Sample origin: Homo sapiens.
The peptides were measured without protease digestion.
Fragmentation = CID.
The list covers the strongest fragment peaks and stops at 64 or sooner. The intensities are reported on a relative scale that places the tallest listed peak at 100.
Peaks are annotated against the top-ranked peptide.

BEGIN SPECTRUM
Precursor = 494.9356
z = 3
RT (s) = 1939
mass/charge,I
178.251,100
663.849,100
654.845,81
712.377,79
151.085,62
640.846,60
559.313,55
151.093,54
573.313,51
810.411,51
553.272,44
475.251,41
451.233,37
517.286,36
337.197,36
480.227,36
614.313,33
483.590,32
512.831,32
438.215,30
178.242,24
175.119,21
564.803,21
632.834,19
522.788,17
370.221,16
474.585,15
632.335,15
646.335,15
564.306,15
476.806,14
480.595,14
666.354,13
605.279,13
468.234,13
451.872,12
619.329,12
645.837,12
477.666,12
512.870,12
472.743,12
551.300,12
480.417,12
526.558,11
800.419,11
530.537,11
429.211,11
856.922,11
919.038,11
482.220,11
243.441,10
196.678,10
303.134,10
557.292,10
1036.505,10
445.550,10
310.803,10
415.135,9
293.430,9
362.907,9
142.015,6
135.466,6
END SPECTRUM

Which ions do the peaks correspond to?
y1 at 175.119, y4 at 553.272, y5 at 666.354, y7 at 810.411, y9²⁺ at 557.292, y10²⁺ at 614.313, y11²⁺ at 663.849, b3 at 370.221, b4 at 517.286, b5²⁺ at 337.197, b9²⁺ at 522.788, b10²⁺ at 573.313, b11²⁺ at 654.845, b7-NH3 at 800.419, b10-H2O²⁺ at 564.306, b10-NH3²⁺ at 564.803, b11-H2O²⁺ at 645.837, b11-NH3²⁺ at 646.335

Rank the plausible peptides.
RVNFRGSLNTYR
Chance of being right: 99%

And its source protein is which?
Transcription initiation factor IIA subunit 2 (GTF2A2, P52657), residues 55 to 66.

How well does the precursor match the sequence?
That is an error of -0.1 ppm, since the calculated m/z is 494.9357.

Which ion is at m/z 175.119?
What appears at m/z 175.119 is y1, namely the last residue (R), charge 1+.

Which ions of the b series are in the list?
b3, b4, b5, b9, b10 and b11.